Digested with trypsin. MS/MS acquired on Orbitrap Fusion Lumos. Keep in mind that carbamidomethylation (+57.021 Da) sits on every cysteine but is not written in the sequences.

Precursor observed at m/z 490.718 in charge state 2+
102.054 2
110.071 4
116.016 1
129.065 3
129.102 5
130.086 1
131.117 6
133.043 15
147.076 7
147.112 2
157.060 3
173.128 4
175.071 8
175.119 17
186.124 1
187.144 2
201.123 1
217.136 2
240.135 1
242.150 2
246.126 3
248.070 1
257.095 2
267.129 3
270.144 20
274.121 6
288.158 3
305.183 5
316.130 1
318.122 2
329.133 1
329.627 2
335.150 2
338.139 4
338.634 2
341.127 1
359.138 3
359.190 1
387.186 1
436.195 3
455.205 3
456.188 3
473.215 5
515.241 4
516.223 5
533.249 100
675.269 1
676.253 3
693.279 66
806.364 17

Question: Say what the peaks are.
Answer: {"y1 +R": 175.12, "y2 +C": 335.15, "y3 +T": 436.20, "y4 +P": 533.25, "y4²⁺": 267.13, "y5 +C": 693.28, "y6 +L": 806.36, "b2 +SS": 175.07, "b3 +L": 288.16, "y2-NH3": 318.12, "y4-H2O": 515.24, "y4-NH3": 516.22, "y5-H2O": 675.27, "y5-NH3": 676.25, "y5-H2O²⁺": 338.14, "y5-NH3²⁺": 338.63, "b2-H2O": 157.06, "b3-H2O": 270.14, "a2": 147.08, "int(SL-CO)": 173.13, "int(SL)": 201.12, "int(LC-CO)": 246.13, "int(LC)": 274.12, "int(CPT-H2O)": 341.13, "int(CPT)": 359.14, "C(cam) immonium": 133.04}

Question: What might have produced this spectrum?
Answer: {"SSLCPTCR": "99%"}

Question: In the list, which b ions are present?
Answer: b2 and b3.

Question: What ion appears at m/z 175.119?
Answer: The peak at m/z 175.119 belongs to y1, i.e. the last residue (R), charge 1+.

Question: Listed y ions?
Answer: y1, y2, y3, y4, y5 and y6.